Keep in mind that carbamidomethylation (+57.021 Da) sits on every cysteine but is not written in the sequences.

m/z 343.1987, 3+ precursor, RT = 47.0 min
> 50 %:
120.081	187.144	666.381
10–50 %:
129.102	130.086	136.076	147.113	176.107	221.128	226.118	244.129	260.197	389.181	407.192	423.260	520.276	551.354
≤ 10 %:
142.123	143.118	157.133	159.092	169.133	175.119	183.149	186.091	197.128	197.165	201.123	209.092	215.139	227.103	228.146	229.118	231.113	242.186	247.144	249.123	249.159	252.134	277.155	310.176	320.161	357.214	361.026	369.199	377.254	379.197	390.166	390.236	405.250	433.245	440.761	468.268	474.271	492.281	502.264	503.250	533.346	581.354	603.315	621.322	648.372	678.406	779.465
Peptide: FTIDKYLK (very high)
Theoretical neutral mass: 1026.5750 Da | Mass error: -0.7 ppm | Cleavages seen: 7 of 7 | Source protein: Elongator complex protein 1 (ELP1, O95163) | Protein's organism: Homo sapiens | Neutral mass: 1026.574 Da
Explained peaks:
F immonium: 120.081
y1-H2O: 129.102
y1-NH3: 130.086
Y immonium: 136.076
y1: 147.113
internal-TI-CO: 187.144
internal-TI-H2O: 197.128
internal-ID-CO: 201.123
internal-TI: 215.139
a2: 221.128
internal-ID: 229.118
b2-H2O: 231.113
y2-H2O: 242.186
internal-DK: 244.129
b2: 249.123
internal-YL-CO: 249.159
y2: 260.197
internal-YL: 277.155
internal-IDK: 357.214
y6²⁺: 390.236
y3-H2O: 405.250
internal-DKY: 407.192
y3: 423.260
y7²⁺: 440.761
internal-IDKY: 520.276
y4-H2O: 533.346
y4: 551.354
y5-H2O: 648.372
y5: 666.381
y6: 779.465

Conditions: Source species: Homo sapiens. Sample conditions: clinical group: histologically normal; time: fetal; material: ovary; extract: basic reversed-phase peptide fractionation; method: basic reversed-phase fractionation, LTQ Orbitrap Elite; fraction: 14. Digestion: trypsin. Fragmentation was done with HCD.